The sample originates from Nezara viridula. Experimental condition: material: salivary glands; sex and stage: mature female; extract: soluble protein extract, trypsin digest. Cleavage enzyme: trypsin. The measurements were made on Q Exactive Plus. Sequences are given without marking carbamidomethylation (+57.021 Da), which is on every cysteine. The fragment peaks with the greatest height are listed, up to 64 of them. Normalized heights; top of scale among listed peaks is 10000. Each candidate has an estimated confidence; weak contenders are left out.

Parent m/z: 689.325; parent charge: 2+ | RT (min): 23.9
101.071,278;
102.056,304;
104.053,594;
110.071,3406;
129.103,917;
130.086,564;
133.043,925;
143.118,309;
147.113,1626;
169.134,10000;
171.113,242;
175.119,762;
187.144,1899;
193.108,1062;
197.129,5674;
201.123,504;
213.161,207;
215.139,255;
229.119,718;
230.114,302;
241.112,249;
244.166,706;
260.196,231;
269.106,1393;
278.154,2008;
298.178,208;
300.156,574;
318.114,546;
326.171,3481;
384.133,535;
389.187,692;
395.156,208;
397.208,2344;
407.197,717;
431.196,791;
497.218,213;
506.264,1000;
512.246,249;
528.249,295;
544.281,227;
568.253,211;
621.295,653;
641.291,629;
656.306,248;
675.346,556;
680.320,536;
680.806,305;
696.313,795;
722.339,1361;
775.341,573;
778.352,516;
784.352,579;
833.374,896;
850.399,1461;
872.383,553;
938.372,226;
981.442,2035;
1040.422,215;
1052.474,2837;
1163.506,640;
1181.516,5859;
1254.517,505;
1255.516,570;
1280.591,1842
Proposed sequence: PVEAMQTDVEMK
Estimated confidence: 0.99
PTMs: none | Molecular formula: C57H96N14O21S2 | Calculated monoisotopic mass: 1376.6316 Da | Matched intensity: 74% | Protein match: PCI domain-containing protein (NEZAVI_LOCUS4335, A0A9P0EEZ2) | Observed mass: 1376.635 Da
Peak identities: 147.11 is y1, 278.15 is y2, 407.20 is y3, 506.26 is y4, 621.30 is y5, 722.34 is y6, 850.40 is y7, 981.44 is y8, 1052.47 is y9, 1181.52 is y10, 1280.59 is y11, 197.13 is b2, 326.17 is b3, 397.21 is b4, 528.25 is b5, 656.31 is b6, 872.38 is b8, 129.10 is y1-H2O, 130.09 is y1-NH3, 389.19 is y3-H2O, 833.37 is y7-NH3, 1163.51 is y10-H2O, 169.13 is a2, 298.18 is a3, 680.32 is precursor-H2O++, 680.81 is precursor-NH3++, 201.12 is int VE-CO, 229.12 is int VE, 230.11 is int QT, 300.16 is int VEA, 431.20 is int VEAM, 101.07 is immonium Q, 102.06 is immonium E, 104.05 is immonium M